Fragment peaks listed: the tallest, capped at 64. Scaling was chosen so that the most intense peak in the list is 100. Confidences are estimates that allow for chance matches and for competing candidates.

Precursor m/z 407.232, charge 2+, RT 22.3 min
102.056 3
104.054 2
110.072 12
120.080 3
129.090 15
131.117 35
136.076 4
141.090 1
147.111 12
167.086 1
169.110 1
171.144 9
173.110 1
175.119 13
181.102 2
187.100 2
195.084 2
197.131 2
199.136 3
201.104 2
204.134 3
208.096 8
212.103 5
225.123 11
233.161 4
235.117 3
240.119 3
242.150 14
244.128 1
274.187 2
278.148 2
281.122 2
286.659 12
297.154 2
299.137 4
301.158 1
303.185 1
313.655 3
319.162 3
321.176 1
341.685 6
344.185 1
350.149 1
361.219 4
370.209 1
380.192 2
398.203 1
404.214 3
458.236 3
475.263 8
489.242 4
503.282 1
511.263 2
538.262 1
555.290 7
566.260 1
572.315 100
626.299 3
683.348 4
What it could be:
* LQPNSVR - very strong
Bonds covered: 5 of 6
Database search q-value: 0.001
Taxon: Gallus gallus
Order taken from the database: L1-Q2
Fragment matches: 572.32 y(5); 242.15 b(2); 175.12 y(1); 286.66 y(5)^2+; 225.12 b(2)-NH3; 475.26 y(4); 555.29 y(5)-NH3; 341.69 y(6)-H2O^2+; 212.10 int. PN; 683.35 y(6)-NH3; 299.14 int. PNS; 361.22 y(3); 458.24 y(4)-NH3; 278.15 y(5)-NH3^2+; 274.19 y(2); 398.20 int. PNSV

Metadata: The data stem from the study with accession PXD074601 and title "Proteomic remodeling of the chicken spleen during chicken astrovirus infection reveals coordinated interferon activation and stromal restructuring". The sample was obtained from Gallus gallus. Conditions of this sample: strain: specific-pathogen-free White Leghorn; material: spleen; time: 4 days post-infection. Proteins were digested with trypsin. These spectra were measured on Q Exactive.